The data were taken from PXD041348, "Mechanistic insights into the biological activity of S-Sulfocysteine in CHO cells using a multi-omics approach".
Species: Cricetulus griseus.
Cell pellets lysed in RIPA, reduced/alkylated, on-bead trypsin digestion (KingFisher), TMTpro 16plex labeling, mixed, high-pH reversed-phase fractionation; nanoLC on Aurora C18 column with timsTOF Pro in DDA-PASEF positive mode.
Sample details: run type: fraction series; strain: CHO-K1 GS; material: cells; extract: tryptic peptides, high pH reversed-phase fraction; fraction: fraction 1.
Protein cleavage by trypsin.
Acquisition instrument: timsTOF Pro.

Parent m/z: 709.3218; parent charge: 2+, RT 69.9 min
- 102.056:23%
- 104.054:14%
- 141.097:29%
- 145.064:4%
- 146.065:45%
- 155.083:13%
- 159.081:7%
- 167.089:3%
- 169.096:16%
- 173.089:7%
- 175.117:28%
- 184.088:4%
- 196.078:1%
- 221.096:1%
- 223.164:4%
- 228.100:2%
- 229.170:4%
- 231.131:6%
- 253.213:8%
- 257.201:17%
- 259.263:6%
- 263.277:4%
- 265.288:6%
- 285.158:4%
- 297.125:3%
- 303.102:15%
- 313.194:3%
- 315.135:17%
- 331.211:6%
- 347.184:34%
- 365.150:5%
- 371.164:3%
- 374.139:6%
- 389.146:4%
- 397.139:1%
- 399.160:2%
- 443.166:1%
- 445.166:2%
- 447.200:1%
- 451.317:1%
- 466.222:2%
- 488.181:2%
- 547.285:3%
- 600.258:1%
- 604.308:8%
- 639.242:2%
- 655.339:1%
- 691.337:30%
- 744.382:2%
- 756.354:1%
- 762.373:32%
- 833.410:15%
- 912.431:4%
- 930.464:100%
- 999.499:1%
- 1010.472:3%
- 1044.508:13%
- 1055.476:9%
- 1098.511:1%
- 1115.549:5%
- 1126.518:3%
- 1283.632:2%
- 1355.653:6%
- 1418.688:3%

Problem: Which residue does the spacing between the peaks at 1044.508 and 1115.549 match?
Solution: A residue mass of 71.037, that of alanine (A), matches the observed gap of 71.041.

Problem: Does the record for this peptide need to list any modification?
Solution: Yes. On the peptide: acetylation on the N-terminus.

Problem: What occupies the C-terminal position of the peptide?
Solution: Arginine, written R.

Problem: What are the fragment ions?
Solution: 102.06 imm. E, 104.05 imm. M, 146.07 a1, 169.10 int PA, 175.12 y1, 303.10 b2, 331.21 y3, 374.14 b3, 488.18 b4, 547.29 y5, 604.31 y6, 639.24 b6-NH3, 691.34 y7, 762.37 y8, 833.41 y9, 930.46 y10, 1044.51 y11, 1098.51 y12-NH3, 1115.55 y12

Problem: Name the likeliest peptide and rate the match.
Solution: (+42.01)-MEANPAASGTDGVR
ID confidence: 0.99
Also possible: none in contention

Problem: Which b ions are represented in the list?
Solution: b2, b3 and b4.

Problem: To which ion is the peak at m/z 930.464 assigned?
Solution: m/z 930.464 corresponds to y10, i.e. the last 10 residues (PAASGTDGVR), charge 1+.